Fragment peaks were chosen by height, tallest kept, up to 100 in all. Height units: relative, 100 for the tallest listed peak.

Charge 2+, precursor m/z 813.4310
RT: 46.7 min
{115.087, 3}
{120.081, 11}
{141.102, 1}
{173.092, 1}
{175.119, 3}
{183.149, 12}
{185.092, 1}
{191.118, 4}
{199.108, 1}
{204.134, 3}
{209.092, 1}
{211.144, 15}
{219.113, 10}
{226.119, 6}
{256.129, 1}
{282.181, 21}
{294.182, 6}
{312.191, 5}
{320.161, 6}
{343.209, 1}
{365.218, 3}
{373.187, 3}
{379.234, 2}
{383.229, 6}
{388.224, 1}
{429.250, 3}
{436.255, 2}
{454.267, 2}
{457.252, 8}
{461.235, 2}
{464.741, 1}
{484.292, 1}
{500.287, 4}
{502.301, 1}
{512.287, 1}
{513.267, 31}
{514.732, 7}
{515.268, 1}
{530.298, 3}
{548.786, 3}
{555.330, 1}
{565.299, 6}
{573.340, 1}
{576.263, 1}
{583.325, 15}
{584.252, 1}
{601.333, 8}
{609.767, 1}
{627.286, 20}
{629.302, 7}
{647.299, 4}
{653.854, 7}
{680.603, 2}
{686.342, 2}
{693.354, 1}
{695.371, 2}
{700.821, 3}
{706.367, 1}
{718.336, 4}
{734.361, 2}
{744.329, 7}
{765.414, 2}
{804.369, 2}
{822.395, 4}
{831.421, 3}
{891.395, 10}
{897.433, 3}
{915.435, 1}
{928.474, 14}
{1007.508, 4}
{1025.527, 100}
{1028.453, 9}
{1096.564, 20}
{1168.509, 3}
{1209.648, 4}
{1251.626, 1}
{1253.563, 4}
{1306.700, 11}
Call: FATPLAPPLAADQEGK
Estimated confidence: secure
Bond coverage: 12 of 15; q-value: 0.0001; Source protein: ATP-dependent dethiobiotin synthetase BioD (bioD, Q55849); Position in protein: 78-93; Precursor neutral mass: 1624.847 Da
Matched peaks: 204.134 (y2) | 461.235 (y4) | 576.263 (y5) | 647.299 (y6) | 718.336 (y7) | 831.421 (y8) | 928.474 (y9) | 464.741 (y9^2) | 1025.527 (y10) | 513.267 (y10^2) | 1096.564 (y11) | 548.786 (y11^2) | 1209.648 (y12) | 1306.700 (y13) | 653.854 (y13^2) | 219.113 (b2) | 320.161 (b3) | 530.298 (b5) | 601.333 (b6) | 1007.508 (y10-18) | 695.371 (y14-18^2) | 512.287 (b5-18) | 583.325 (b6-18) | 191.118 (a2) | 502.301 (a5) | 573.340 (a6) | 173.092 (AT internal) | 183.149 (PL-28 internal) | 199.108 (TP internal) | 211.144 (PL internal) | 282.181 (PLA internal) | 294.182 (TPL-18 internal) | 312.191 (TPL internal) | 379.234 (PLAP internal) | 383.229 (ATPL internal) | 565.299 (PPLAAD internal) | 120.081 (immonium F)

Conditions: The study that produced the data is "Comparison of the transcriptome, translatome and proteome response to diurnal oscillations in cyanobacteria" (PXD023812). Organism: Synechocystis sp. PCC 6803 substr. GT-I. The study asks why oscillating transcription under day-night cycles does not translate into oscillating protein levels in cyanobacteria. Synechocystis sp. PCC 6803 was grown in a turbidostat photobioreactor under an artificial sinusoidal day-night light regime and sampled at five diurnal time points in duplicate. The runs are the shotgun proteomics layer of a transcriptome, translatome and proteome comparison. The peptides come from proteins digested with trypsin. These are HCD spectra acquired on Q Exactive HF.